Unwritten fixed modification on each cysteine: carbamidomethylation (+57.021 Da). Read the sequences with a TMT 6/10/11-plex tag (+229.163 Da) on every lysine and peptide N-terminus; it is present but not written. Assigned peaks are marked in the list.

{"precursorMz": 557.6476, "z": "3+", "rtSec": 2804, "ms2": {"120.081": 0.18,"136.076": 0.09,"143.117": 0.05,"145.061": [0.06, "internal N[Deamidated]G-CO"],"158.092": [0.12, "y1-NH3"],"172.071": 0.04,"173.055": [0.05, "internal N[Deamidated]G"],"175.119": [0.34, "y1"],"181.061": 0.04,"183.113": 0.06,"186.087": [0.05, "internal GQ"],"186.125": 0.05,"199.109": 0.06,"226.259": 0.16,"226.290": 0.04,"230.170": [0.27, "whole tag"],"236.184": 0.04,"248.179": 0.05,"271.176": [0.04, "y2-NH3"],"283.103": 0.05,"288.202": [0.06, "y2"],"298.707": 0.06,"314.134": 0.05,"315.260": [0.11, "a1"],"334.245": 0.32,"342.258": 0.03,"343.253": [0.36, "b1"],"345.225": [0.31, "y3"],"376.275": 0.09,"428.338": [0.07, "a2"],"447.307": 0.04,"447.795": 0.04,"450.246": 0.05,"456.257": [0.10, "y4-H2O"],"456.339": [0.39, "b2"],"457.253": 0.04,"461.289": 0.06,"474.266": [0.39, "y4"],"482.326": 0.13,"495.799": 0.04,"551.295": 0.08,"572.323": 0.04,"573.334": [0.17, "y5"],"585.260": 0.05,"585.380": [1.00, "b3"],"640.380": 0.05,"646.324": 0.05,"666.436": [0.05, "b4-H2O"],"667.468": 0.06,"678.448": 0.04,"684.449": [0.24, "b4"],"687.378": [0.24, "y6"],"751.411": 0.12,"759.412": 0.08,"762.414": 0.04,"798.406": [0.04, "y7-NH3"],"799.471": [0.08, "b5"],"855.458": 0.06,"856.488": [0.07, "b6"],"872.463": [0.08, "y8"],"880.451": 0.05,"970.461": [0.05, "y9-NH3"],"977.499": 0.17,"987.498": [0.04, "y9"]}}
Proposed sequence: LIEVN[Deamidated]GQNVEGLR (99%)
Mods: deamidation on N5
Monoisotopic mass: 1669.9202 Da
Explained intensity: 63%
Bonds covered: 12 of 12
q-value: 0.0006
Observed mass: 1669.921 Da
Order not fixed by the main ion series: none

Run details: Source species: Homo sapiens. Recorded for this sample: strain: SaOS-2; material: osteosarcoma cells; tmt mix: MST4 overexpression and empty vector control, three replicates each. Digestion protease: trypsin. Note that the data were acquired on Orbitrap Fusion with HCD fragmentation.